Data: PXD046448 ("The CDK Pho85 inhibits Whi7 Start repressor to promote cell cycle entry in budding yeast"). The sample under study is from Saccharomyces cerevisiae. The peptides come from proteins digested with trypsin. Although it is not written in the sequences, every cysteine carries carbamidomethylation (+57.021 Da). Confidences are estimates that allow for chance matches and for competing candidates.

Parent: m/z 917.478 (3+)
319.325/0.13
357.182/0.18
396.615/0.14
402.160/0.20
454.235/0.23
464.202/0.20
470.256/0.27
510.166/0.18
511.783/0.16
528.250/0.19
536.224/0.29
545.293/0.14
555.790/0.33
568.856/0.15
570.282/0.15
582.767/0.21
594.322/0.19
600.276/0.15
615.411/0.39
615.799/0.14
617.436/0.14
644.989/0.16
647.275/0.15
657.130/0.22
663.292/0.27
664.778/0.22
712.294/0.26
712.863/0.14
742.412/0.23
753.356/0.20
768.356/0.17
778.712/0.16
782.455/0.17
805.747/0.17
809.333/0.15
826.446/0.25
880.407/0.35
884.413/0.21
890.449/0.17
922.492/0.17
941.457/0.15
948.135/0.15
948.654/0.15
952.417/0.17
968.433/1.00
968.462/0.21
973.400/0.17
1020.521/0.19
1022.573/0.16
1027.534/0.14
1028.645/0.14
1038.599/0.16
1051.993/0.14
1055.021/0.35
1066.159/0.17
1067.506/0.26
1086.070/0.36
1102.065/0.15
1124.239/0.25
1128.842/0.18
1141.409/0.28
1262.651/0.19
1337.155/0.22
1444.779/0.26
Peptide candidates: {"LNELLDAIRQEFLQVSQEANTYR": 0.90}
Modifications: none; Chemical formula: C120H192N34O40; Monoisotopic mass: 2749.4035 Da; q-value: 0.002; Protein match: General transcriptional corepressor TUP1 (TUP1, P16649); Position in protein: 12-34; Protein's organism: Saccharomyces cerevisiae; Neutral mass: 2749.412 Da; Residues the ladder does not order: L1-E3, L5-R9, Q10-Q14, S16-Q17, E18-R23
Marked peaks: {"357.182": "b(3)", "470.256": "b(4)", "753.356": "y(6)", "968.433": "y(8)", "1038.599": "b(9)", "1067.506": "y(9)"}